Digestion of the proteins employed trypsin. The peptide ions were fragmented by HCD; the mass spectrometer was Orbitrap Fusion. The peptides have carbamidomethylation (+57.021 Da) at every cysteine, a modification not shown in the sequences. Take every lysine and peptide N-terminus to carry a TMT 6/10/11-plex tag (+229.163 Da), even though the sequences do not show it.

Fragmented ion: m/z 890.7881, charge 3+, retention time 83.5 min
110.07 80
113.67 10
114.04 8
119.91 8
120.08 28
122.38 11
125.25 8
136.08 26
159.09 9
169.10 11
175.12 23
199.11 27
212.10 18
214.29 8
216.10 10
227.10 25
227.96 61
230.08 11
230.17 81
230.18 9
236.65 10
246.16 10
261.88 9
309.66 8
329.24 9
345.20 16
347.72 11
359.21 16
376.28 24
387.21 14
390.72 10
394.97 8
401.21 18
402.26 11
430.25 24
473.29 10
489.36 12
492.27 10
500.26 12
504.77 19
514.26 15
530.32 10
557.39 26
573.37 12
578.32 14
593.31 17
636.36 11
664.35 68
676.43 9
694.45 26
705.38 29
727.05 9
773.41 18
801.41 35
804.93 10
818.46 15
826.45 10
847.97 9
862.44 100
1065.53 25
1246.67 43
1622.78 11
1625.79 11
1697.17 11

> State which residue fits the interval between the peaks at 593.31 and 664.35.
For a gap of 71.04, the match is alanine (A), with residue mass 71.04.

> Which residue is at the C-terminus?
Arginine (R).

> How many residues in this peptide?
21 residues in total.

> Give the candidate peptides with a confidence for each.
1. DFTAHPEFSYPAIYNDISVVR (confident, 99%)

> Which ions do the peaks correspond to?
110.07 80 immonium H
113.67 10 ?
114.04 8 ?
119.91 8 ?
120.08 28 immonium F
122.38 11 ?
125.25 8 ?
136.08 26 immonium Y
159.09 9 ?
169.10 11 ?
175.12 23 y1
199.11 27 ?
212.10 18 ?
214.29 8 ?
216.10 10 ?
227.10 25 ?
227.96 61 ?
230.08 11 ?
230.17 81 whole tag
230.18 9 ?
236.65 10 ?
246.16 10 ?
261.88 9 ?
309.66 8 ?
329.24 9 ?
345.20 16 b1
347.72 11 ?
359.21 16 ?
376.28 24 ?
387.21 14 ?
390.72 10 ?
394.97 8 ?
401.21 18 b5(2+)
402.26 11 ?
430.25 24 ?
473.29 10 ?
489.36 12 ?
492.27 10 b2
500.26 12 ?
504.77 19 ?
514.26 15 b7(2+)
530.32 10 ?
557.39 26 ?
573.37 12 y5
578.32 14 ?
593.31 17 b3
636.36 11 a4
664.35 68 b4
676.43 9 ?
694.45 26 ?
705.38 29 y12(2+)
727.05 9 ?
773.41 18 a5
801.41 35 b5
804.93 10 ?
818.46 15 ?
826.45 10 ?
847.97 9 ?
862.44 100 ?
1065.53 25 ?
1246.67 43 y11
1622.78 11 ?
1625.79 11 ?
1697.17 11 ?

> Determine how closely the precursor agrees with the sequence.
The theoretical m/z is 890.7849, which gives an error of +3.6 ppm.

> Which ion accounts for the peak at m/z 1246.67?
The peak at m/z 1246.67 is the ion y11, which here means the last 11 residues (PAIYNDISVVR), charge 1+.